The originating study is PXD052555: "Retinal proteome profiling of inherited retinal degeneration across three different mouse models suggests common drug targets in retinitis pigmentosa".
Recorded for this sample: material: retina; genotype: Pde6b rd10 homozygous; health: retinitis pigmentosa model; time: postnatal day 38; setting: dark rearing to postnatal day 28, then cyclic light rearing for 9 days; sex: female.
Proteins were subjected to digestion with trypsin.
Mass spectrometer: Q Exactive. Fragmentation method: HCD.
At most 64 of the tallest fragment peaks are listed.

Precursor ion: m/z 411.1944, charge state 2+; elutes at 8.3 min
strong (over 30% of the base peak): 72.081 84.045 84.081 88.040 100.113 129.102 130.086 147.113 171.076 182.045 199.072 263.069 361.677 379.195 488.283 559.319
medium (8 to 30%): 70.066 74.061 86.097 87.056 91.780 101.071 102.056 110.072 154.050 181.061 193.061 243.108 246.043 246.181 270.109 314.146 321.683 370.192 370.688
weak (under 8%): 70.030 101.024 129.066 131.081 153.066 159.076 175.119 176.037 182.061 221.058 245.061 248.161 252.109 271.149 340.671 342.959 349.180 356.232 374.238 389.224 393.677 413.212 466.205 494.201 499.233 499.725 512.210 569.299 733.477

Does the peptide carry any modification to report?
Yes - oxidation on M2.

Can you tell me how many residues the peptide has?
7 residues in total.

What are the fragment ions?
147.113 is y1 +K | 246.181 is y2 +V | 374.238 is y3 +Q | 488.283 is y4 +N | 559.319 is y5 +A | 263.069 is b2 +DM(+15.99) | 129.102 is y1-H2O | 130.086 is y1-NH3 | 199.072 is b2-CH4SO | 245.061 is b2-H2O | 270.109 is b3-CH4SO | 512.210 is b5-CH4SO | 88.040 is a1 | 379.195 is precursor-CH4SO++ | 314.146 is int(ANQ) | 413.212 is int(ANQV) | 72.081 is imm. V | 84.045 is imm. Q-NH3 | 84.081 is imm. K-NH3 | 87.056 is imm. N | 101.071 is imm. Q

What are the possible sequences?
DM(+15.99)ANQVK, 99%

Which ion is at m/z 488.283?
The ion observed at m/z 488.283 is y4. It represents the last 4 residues (NQVK), charge 1+.